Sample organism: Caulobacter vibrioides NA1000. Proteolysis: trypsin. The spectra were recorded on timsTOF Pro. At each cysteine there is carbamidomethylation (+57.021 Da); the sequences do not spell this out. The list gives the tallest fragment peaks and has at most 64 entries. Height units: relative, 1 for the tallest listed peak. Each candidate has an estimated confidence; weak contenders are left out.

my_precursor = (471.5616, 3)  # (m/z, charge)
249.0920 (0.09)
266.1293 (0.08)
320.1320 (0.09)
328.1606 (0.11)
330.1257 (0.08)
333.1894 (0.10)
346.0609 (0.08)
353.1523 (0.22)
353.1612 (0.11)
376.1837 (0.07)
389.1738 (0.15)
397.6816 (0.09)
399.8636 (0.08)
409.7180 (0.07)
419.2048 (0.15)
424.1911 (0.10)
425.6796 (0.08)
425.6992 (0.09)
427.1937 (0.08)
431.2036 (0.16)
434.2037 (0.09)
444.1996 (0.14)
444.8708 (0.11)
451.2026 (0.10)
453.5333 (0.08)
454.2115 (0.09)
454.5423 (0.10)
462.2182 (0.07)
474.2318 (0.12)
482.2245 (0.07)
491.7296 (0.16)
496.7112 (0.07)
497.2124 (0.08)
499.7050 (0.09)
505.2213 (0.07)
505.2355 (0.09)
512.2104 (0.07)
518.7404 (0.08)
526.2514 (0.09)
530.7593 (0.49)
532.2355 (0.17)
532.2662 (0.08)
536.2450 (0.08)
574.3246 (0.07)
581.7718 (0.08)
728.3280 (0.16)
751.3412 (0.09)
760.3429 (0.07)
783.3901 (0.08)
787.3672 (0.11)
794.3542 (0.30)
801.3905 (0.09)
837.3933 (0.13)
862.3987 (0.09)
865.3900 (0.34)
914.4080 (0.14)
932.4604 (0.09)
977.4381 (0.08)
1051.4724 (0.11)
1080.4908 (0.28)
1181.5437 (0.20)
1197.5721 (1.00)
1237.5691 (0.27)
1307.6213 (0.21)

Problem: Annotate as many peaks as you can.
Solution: 333.1894 is y2 +WK | 409.7180 is y6²⁺ | 932.4604 is y7 +N | 530.7593 is y8²⁺ +Q | 1197.5721 is y9 +H | 399.8636 is y9³⁺ | 353.1612 is b3 +SQH | 376.1837 is b6²⁺ +QNR | 505.2213 is b8²⁺ +EE | 1080.4908 is b9 +A | 801.3905 is y6-NH3 | 1307.6213 is y10-H2O | 862.3987 is b7-H2O | 496.7112 is b8-NH3²⁺ | 532.2355 is b9-NH3²⁺ | 497.2124 is b8-NH3²⁺ isotope

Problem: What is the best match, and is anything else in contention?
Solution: SQHQNREEAWK (secure, 99%)